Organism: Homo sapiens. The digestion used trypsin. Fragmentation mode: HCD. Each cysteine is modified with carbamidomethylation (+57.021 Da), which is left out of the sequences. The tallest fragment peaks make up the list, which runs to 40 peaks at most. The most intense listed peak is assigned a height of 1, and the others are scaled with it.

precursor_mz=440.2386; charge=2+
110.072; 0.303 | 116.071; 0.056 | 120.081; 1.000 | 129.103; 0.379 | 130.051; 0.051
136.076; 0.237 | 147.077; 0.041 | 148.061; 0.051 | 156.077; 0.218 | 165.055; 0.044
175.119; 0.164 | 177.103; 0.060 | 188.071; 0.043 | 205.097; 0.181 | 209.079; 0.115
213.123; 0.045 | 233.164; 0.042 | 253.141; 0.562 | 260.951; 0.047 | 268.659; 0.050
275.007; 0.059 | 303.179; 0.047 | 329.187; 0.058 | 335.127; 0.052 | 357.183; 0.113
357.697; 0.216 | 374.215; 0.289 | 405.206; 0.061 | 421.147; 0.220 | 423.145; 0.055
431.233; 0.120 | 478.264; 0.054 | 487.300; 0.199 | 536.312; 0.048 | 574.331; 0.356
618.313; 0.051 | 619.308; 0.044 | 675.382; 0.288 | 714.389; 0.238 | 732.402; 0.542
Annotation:
120.081 → F immonium
175.119 → y1
177.103 → a2
205.097 → b2
303.179 → y2
329.187 → y6-18^2+
357.697 → y7-18^2+
374.215 → y3
431.233 → prec-18^2+
487.300 → y4
574.331 → y5
675.382 → y6
714.389 → y7-18
732.402 → y7
First choice: FGTSLAQR
Reliability: near certain, 99%
Runners-up: none found
PTMs: none
Chemical formula: C38H62N12O12
Theoretical neutral mass: 878.4610 Da
Precursor mass error: +1.9 ppm
Share of listed intensity explained: 55%
Protein: SH3 and cysteine-rich domain-containing protein (STAC, Q99469)
Taxon: Homo sapiens
Precursor neutral mass: 878.463 Da
Stretches of unproven order: none